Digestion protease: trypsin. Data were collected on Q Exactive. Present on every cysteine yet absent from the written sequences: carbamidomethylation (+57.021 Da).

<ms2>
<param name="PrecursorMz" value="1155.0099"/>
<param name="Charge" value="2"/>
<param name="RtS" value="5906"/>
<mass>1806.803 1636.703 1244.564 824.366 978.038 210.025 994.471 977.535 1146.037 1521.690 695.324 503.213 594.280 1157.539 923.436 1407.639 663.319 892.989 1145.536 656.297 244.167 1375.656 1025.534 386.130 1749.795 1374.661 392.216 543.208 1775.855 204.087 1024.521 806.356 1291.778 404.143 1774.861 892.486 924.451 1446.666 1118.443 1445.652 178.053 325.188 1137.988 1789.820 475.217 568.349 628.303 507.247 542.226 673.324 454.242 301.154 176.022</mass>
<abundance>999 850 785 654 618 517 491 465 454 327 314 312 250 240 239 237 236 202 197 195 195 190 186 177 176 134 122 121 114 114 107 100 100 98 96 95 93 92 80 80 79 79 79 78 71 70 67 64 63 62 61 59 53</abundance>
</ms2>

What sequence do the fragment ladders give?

The precursor has m/z 1155.0099 and charge 2+, which gives a neutral mass of 2308.005 Da.

y ladder from the C-terminus, baseline water + proton = 19.018:
y? 392.216: +373.198 = an unassigned stretch
y? 507.247: +115.031 = D
y? 594.280: +87.033 = S
y? 695.324: +101.044 = T
y? 824.366: +129.042 = E
y? 923.436: +99.070 = V
y? 994.471: +71.035 = A
y? 1157.539: +163.068 = Y
y? 1244.564: +87.025 = S
y? 1407.639: +163.075 = Y
y? 1521.690: +114.051 = N
y? 1636.703: +115.013 = D
y? 1749.795: +113.092 = L/I
y? 1806.803: +57.008 = G
Gap from the last y ion to MH+: 502.21 = an unassigned stretch

For the b series, read from the N-terminus and start from a proton (1.007):
b? 404.143: +403.136 = an unassigned stretch
b? 503.213: +99.070 = V
b? 673.324: +170.111 = a gap (could be A + V, or G + L/I, in either order)

Sequence with mass gaps: <gap 403.136>VGLDNYSYAVETSD<gap 373.198>. Leu and Ile weigh the same, so both are written L.

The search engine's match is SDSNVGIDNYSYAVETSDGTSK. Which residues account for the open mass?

Gap 403.136 -> SDSN (403.134)
Gap 373.198 -> GTSK (373.196)
Calculated mass 2307.998 Da; observed 2308.005 Da.

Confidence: 99%
Identified fragments: [(392.22, "y4"), (507.25, "y5 +D"), (594.28, "y6 +S"), (695.32, "y7 +T"), (824.37, "y8 +E"), (923.44, "y9 +V"), (994.47, "y10 +A"), (1157.54, "y11 +Y"), (1244.56, "y12 +S"), (1407.64, "y13 +Y"), (1521.69, "y14 +N"), (1636.70, "y15 +D"), (1749.80, "y16 +I"), (1806.80, "y17 +G"), (404.14, "b4"), (503.21, "b5 +V"), (673.32, "b7 +GI"), (806.36, "y8-H2O"), (386.13, "b4-H2O"), (542.23, "b6-H2O"), (543.21, "b6-NH3"), (656.30, "b7-NH3"), (475.22, "a5"), (301.15, "int SNV")]